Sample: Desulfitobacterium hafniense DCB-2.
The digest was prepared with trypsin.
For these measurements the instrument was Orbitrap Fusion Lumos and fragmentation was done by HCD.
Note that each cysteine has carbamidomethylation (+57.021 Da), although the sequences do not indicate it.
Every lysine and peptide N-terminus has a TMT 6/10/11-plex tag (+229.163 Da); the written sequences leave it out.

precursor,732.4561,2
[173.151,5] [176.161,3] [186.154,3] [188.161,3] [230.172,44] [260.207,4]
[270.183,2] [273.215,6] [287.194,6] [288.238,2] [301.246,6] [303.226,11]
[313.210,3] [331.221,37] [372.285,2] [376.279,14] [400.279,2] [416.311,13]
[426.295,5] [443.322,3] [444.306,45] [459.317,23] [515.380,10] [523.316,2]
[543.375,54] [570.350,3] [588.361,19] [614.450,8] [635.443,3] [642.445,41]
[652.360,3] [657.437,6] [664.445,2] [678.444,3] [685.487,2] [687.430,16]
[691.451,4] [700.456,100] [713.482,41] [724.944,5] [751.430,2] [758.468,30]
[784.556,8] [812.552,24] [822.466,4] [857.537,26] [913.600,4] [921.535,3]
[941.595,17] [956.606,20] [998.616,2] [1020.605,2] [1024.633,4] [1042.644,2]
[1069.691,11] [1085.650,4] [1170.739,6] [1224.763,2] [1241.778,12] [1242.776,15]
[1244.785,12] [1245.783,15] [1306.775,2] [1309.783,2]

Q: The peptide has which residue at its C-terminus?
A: It is lysine (K).

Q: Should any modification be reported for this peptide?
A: Yes, it has oxidation on M8.

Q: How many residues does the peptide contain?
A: 9 residues in total.

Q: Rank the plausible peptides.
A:
* TIVVAVEM(ox)K: 99%

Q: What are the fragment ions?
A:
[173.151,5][unknown] [176.161,3][unknown] [186.154,3][unknown] [188.161,3][unknown] [230.172,44][tag ion] [260.207,4][unknown]
[270.183,2][internal-VVA] [273.215,6][unknown] [287.194,6][unknown] [288.238,2][unknown] [301.246,6][unknown] [303.226,11][a1]
[313.210,3][unknown] [331.221,37][b1] [372.285,2][unknown] [376.279,14][y1] [400.279,2][unknown] [416.311,13][a2]
[426.295,5][b2-H2O] [443.322,3][unknown] [444.306,45][b2] [459.317,23][y2-CH4SO] [515.380,10][a3] [523.316,2][y2]
[543.375,54][b3] [570.350,3][unknown] [588.361,19][y3-CH4SO] [614.450,8][a4] [635.443,3][unknown] [642.445,41][b4]
[652.360,3][y3] [657.437,6][unknown] [664.445,2][unknown] [678.444,3][unknown] [685.487,2][a5] [687.430,16][y4-CH4SO]
[691.451,4][unknown] [700.456,100][precursor-CH4SO++] [713.482,41][b5] [724.944,5][unknown] [751.430,2][y4] [758.468,30][y5-CH4SO]
[784.556,8][a6] [812.552,24][b6] [822.466,4][y5] [857.537,26][y6-CH4SO] [913.600,4][a7] [921.535,3][y6]
[941.595,17][b7] [956.606,20][y7-CH4SO] [998.616,2][unknown] [1020.605,2][y7] [1024.633,4][b8-CH4SO] [1042.644,2][unknown]
[1069.691,11][y8-CH4SO] [1085.650,4][unknown] [1170.739,6][unknown] [1224.763,2][unknown] [1241.778,12][unknown] [1242.776,15][unknown]
[1244.785,12][unknown] [1245.783,15][unknown] [1306.775,2][unknown] [1309.783,2][unknown]

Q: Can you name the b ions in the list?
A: b1, b2, b3, b4, b5, b6 and b7.

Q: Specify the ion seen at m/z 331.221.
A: Peak m/z 331.221 -> b1: the first residue (T), charge 1+.